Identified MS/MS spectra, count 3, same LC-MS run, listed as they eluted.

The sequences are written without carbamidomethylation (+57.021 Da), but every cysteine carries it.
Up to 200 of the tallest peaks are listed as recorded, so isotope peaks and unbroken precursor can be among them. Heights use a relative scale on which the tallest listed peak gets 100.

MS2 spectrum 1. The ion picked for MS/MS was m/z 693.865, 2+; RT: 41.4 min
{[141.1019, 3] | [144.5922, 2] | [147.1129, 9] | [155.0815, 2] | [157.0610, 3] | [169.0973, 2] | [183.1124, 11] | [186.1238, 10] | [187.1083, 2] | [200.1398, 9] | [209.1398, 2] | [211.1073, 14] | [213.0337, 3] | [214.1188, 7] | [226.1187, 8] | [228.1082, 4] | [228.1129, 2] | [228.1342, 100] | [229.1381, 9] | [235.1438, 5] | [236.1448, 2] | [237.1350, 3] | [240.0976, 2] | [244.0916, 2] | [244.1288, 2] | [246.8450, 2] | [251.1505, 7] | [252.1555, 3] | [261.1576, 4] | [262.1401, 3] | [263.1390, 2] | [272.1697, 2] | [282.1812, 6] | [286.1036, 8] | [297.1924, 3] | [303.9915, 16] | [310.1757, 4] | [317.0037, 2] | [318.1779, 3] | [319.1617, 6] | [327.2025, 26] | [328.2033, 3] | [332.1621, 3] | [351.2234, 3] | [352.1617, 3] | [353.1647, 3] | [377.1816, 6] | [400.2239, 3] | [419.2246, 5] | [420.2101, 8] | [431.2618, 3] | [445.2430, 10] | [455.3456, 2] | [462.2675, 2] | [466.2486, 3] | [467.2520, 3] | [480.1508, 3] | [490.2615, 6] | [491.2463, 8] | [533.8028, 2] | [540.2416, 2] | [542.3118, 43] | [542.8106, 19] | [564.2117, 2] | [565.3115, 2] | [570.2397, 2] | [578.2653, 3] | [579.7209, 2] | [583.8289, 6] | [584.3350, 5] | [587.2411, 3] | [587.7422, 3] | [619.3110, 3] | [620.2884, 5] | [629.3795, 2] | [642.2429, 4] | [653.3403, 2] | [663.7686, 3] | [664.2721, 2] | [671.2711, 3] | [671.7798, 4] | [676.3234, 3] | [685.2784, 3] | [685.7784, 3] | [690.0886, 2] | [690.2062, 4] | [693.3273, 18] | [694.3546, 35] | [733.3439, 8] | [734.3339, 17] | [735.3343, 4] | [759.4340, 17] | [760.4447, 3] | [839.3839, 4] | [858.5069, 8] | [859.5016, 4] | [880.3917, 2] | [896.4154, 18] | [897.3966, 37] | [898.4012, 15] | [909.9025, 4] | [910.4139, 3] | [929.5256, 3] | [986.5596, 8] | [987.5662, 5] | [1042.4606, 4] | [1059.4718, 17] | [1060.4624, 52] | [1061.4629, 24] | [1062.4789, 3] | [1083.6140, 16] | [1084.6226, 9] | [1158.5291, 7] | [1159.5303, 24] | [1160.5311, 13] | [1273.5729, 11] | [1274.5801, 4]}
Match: DSTPGAVSQIQGVK (prob. 98%)
Matched intensity: 17% | Order taken from the database: D1-T3, G5-A6, S8-I10, Q11-V13
Peaks accounted for: 147.1129 [y1]; 286.1036 [b3-18]; 431.2618 [y4]; 533.8028 [y11-17^2+]; 542.3118 [y11^2+]; 542.8106 [y11^2+ isotope]; 583.8289 [y12-18^2+]; 584.3350 [y12-18^2+ isotope]; 759.4340 [y7]; 858.5069 [y8]; 986.5596 [y10]; 987.5662 [y10 isotope]; 1083.6140 [y11]; 1084.6226 [y11 isotope]

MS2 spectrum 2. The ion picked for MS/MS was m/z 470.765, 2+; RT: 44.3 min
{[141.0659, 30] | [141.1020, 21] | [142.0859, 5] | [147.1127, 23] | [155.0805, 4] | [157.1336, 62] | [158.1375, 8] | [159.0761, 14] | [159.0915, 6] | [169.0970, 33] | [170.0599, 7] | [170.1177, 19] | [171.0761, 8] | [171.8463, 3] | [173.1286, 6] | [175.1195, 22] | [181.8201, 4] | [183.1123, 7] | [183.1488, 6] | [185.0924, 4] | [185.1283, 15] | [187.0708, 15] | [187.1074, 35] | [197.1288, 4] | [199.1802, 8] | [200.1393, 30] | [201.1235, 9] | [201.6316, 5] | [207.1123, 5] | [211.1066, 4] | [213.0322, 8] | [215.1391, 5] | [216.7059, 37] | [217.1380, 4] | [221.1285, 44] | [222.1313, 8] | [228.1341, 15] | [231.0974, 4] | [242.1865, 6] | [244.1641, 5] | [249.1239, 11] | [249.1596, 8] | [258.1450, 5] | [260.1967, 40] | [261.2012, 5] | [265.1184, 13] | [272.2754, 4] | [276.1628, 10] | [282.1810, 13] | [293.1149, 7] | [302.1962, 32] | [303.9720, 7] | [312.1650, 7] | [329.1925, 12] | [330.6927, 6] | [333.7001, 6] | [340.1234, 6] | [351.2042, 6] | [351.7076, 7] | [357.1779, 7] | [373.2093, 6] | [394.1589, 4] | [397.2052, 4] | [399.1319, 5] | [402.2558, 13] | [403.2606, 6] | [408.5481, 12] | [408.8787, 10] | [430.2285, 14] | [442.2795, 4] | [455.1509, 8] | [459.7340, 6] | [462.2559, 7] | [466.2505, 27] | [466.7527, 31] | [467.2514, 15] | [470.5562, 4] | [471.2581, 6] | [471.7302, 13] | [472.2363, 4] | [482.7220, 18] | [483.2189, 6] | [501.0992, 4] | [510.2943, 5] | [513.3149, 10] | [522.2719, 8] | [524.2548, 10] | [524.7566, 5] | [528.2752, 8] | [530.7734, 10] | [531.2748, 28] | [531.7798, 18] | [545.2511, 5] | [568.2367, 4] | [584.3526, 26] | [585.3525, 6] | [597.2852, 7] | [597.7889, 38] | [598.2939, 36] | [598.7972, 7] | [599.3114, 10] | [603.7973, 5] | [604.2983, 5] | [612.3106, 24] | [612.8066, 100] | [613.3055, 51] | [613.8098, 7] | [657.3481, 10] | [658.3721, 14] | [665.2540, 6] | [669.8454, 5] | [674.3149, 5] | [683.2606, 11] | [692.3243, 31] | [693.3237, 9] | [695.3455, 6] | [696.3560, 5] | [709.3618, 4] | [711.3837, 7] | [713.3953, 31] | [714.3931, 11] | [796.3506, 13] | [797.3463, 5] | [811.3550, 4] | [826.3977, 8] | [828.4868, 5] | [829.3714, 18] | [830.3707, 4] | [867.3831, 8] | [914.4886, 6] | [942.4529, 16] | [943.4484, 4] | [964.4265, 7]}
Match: NLEAALPGR (prob. 90%)
Matched intensity: 11% | Order taken from the database: N1-L2, P7-G8
Peaks accounted for: 175.1195 [y1]; 200.1393 [a2]; 211.1066 [b2-17]; 228.1341 [b2]; 312.1650 [y3-17]; 329.1925 [y3]; 357.1779 [b3]; 442.2795 [y4]; 462.2559 [parent-17^2+]; 513.3149 [y5]; 584.3526 [y6]; 585.3525 [y6 isotope]; 713.3953 [y7]; 714.3931 [y7 isotope]

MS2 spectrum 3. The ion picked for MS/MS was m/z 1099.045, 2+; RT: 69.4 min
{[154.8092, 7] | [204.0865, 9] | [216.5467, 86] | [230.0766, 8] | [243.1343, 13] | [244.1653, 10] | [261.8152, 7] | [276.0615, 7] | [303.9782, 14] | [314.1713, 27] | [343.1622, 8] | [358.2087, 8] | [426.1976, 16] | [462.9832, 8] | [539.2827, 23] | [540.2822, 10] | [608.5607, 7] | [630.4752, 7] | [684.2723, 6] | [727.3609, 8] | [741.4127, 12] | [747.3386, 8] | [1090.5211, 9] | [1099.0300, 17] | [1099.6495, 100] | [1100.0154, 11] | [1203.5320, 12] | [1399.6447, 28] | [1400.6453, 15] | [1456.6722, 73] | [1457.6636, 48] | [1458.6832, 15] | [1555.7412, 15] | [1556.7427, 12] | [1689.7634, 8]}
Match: LEALSQVGPVNENVMEENPK (prob. 90%)
Matched intensity: 44% | Order taken from the database: L1-E2, L4-Q6, P9-V10, N11-V14, M15-E17, P19-K20
Peaks accounted for: 243.1343 [b2]; 244.1653 [y2]; 314.1713 [b3]; 343.1622 [int(VNE)]; 358.2087 [y3]; 741.4127 [b7]; 747.3386 [y6]; 1090.5211 [parent-17^2+]; 1203.5320 [y10]; 1399.6447 [y12]; 1400.6453 [y12 isotope]; 1456.6722 [y13]; 1457.6636 [y13 isotope]; 1555.7412 [y14]; 1556.7427 [y14 isotope]

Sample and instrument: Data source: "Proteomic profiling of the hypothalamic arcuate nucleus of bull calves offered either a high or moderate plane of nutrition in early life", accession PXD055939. The sample was sourced from Bos taurus. Sample details: material: hypothalamic arcuate nucleus. The peptides result from digestion with trypsin. MS/MS on Q Exactive HF, fragmentation by HCD.